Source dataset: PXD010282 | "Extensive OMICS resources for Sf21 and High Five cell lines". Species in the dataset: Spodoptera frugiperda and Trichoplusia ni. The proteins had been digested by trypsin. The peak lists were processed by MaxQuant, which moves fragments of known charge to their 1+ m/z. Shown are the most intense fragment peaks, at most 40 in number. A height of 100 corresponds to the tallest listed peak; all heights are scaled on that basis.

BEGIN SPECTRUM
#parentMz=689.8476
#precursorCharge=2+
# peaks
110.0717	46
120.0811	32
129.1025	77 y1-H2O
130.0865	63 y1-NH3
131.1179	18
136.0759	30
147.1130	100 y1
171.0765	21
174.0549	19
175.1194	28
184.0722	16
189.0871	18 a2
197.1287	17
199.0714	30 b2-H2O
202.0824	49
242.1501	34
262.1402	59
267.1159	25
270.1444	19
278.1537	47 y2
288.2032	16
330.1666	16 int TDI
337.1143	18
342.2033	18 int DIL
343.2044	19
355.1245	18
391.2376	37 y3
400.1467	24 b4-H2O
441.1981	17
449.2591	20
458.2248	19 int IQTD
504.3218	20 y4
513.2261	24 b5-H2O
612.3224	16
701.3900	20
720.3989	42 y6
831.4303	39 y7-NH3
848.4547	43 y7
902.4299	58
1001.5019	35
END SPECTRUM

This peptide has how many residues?
Length: 12 residues.

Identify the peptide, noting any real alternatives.
ESSNIQTDILMK, 0.99

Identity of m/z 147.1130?
The annotation at m/z 147.1130 is y1, which stands for the last residue (K), charge 1+.

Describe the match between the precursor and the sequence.
The theoretical value, m/z 689.8478, yields a relative error of -0.2 ppm.